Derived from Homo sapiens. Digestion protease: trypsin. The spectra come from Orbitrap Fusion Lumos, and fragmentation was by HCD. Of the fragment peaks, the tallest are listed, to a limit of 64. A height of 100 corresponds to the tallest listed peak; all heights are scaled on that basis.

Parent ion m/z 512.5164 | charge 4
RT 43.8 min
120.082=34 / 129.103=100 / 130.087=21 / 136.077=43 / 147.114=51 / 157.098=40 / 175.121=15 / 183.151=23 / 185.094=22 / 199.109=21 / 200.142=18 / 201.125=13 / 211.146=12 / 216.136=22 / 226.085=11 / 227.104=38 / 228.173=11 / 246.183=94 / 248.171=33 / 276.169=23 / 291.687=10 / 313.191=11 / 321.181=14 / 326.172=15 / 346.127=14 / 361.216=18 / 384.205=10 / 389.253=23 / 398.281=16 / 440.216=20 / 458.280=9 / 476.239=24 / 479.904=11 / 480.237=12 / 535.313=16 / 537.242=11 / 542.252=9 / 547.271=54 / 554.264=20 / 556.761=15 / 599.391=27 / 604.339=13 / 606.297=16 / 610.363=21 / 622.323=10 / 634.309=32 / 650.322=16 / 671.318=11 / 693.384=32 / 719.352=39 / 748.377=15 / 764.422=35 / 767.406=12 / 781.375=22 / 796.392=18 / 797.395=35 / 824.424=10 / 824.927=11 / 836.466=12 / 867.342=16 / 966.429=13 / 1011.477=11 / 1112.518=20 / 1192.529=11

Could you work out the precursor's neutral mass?
It is 2046.036 Da, since (m/z − 1.00728) × 4 gives that value.

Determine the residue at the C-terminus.
Lysine (K).

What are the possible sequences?
SPSKPLPEVTDEYKN(deam)DVK, 0.98

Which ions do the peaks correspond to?
147.114: y1 +K, 246.183: y2 +V, 361.216: y3 +D, 476.239: y4 +N(deam), 604.339: y5 +K, 767.406: y6 +Y, 384.205: y6++, 1011.477: y8 +DE, 1112.518: y9 +T, 556.761: y9++, 606.297: y10++ +V, 719.352: y12++ +PE, 479.904: y12+++, 824.424: y14++ +PL, 185.094: b2 +SP, 610.363: b6, 836.466: b8 +PE, 634.309: b17+++, 129.103: y1-H2O, 130.087: y1-NH3, 228.173: y2-H2O, 440.216: y7-NH3++, 157.098: a2, 313.191: PSK internal, 326.172: PEV internal, 346.127: TDE internal, 542.252: PEVTD internal, 136.077: Imm-Y, 480.237: y12+++ isotope, 824.927: y14++ isotope

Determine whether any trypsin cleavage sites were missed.
1, after K14.

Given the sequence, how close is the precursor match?
Calculated m/z 512.5112 implies an error of +10.1 ppm.

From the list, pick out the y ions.
y1, y2, y3, y4, y5, y6, y8, y9, y10, y12 and y14.